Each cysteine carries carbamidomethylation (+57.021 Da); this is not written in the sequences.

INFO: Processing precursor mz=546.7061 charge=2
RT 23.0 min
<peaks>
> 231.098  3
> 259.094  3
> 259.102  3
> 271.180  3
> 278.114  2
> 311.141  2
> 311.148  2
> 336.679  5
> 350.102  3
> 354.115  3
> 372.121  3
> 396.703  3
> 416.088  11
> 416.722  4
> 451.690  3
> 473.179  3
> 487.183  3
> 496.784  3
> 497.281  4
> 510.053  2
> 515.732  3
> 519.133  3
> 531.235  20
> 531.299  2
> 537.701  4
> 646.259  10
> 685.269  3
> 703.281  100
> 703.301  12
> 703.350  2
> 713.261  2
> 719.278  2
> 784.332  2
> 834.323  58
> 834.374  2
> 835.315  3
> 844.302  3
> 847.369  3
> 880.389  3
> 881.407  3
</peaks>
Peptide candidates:
* EEMGDY[Phospho]IR [99%]
PTMs: phosphorylation on Y6
Theoretical neutral mass: 1091.3995 Da
Mass error: -1.7 ppm
Matched intensity: 72%
Bonds covered: 4 of 7
From protein: Coiled-coil domain-containing protein 93 (CCDC93, Q567U6)
Residues: 132-139
Species: Homo sapiens
Residues the ladder does not order: Y6-R8
Marked peaks: a2 = 231.098, b2 = 259.094, y2-NH3 = 271.180, b3-H2O = 372.121, int GDY[Phospho] = 416.088, y7-H2O++ = 473.179, y3 = 531.235, parent-H2O++ = 537.701, y4 = 646.259, y5-H2O = 685.269, y5 = 703.281, y6 = 834.323

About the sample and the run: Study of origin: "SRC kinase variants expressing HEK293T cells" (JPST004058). The sample under study is from Homo sapiens. Sample details: strain: HEK293T; material: cell lysate; extract: TiO2 phosphopeptide enrichment. Digestion enzyme: trypsin.